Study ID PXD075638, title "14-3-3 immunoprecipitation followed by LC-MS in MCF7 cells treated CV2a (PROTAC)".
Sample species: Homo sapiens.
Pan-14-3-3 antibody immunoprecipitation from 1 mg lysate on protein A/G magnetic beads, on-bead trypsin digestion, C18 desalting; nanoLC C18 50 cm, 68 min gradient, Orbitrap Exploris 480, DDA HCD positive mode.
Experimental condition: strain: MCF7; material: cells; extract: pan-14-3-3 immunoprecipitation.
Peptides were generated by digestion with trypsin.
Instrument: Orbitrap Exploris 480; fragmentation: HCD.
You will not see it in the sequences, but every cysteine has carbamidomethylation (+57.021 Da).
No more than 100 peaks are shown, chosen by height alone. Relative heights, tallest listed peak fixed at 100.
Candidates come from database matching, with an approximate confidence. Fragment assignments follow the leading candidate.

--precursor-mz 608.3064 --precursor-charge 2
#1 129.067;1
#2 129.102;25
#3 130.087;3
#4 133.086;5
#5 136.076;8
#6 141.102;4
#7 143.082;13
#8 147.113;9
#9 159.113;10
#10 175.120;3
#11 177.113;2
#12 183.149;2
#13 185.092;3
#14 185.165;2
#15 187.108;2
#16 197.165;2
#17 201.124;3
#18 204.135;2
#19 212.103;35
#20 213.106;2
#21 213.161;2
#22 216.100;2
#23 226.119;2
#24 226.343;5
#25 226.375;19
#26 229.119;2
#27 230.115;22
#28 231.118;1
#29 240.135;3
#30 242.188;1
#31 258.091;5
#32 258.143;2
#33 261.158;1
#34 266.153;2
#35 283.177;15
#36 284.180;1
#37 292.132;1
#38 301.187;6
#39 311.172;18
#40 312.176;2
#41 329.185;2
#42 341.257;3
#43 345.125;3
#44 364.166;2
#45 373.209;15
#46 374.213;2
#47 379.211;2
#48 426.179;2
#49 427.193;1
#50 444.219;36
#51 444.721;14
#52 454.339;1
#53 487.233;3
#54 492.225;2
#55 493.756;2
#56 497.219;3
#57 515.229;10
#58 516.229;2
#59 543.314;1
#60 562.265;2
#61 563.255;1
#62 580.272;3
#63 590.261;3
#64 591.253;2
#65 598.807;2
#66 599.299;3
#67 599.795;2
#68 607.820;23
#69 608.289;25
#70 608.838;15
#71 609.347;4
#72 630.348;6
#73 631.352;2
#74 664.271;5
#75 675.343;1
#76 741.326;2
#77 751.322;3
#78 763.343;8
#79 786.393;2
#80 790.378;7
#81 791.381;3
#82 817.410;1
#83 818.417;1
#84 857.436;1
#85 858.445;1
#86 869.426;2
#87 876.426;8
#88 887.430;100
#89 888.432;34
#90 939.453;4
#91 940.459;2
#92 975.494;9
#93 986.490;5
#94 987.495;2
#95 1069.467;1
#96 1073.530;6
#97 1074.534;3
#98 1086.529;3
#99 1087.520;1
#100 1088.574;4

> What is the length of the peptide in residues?
12 residues long.

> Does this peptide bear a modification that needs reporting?
No.

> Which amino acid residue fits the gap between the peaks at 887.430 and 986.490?
The interval measures 99.060 and matches valine (V), residue mass 99.068.

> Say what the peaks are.
147.113 -> y1+, 373.209 -> y3+, 543.314 -> y5+, 630.348 -> y6+, 790.378 -> y7+, 887.430 -> y8+, 444.219 -> y8++, 986.490 -> y9+, 493.756 -> y9++, 1073.530 -> y10+, 143.082 -> b2+, 230.115 -> b3+, 329.185 -> b4+, 129.102 -> y1-H2O+, 130.087 -> y1-NH3+, 258.143 -> y2-H2O+, 869.426 -> y8-H2O+, 212.103 -> b3-H2O+, 311.172 -> b4-H2O+, 301.187 -> a4+, 599.299 -> parent-H2O++, 159.113 -> int(SV-CO), 187.108 -> int(SV), 258.091 -> int(PC), 345.125 -> int(PCS), 515.229 -> int(PCSVA), 213.106 -> b3-H2O+ 13C, 231.118 -> b3+ 13C, 312.176 -> b4-H2O+ 13C, 374.213 -> y3+ 13C, 444.721 -> y8++ 13C, 516.229 -> int(PCSVA) 13C, 631.352 -> y6+ 13C, 791.381 -> y7+ 13C, 888.432 -> y8+ 13C, 987.495 -> y9+ 13C, 1074.534 -> y10+ 13C

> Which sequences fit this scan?
AASVPCSVAPEK (prob. 0.99)

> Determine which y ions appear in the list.
y1, y3, y5, y6, y7, y8, y9 and y10.

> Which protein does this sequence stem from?
Protein FAM117A (FAM117A, Q9C073), residues 65 to 76.

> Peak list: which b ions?
b2, b3 and b4.